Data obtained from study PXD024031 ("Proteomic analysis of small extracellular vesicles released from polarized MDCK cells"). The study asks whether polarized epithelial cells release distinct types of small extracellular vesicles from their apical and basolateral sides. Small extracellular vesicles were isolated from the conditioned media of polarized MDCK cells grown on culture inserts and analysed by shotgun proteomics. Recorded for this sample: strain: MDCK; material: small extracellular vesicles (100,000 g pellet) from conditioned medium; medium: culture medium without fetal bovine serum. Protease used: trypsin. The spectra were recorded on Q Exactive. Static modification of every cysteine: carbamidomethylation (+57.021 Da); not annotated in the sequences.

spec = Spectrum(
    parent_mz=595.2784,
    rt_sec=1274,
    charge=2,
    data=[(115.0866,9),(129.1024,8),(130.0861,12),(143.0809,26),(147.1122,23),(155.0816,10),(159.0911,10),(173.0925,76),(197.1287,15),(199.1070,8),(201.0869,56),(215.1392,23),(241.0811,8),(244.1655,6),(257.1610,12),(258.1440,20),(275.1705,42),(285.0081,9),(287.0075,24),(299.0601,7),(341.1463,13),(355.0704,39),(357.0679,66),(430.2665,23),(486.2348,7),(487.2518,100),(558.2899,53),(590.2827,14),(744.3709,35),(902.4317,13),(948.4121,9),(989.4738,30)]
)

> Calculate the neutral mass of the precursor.
Result 1188.542 Da; calc: (m/z − 1.00728) × 2.

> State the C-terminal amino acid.
K, lysine.

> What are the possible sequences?
AESGTWAPDQK, probability 99%

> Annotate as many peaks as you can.
ion	m/z
y1	147.1122
y2	275.1705
y4	487.2518
y5	558.2899
y6	744.3709
y8	902.4317
y9	989.4738
b2	201.0869
y1-H2O	129.1024
y1-NH3	130.0861
y2-H2O	257.1610
y2-NH3	258.1440
y9-H2O^2+	486.2348
a2	173.0925
internal PDQ	341.1463
imm(W)	159.0911

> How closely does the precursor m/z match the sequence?
Calculated m/z: 595.2778; error: +0.9 ppm.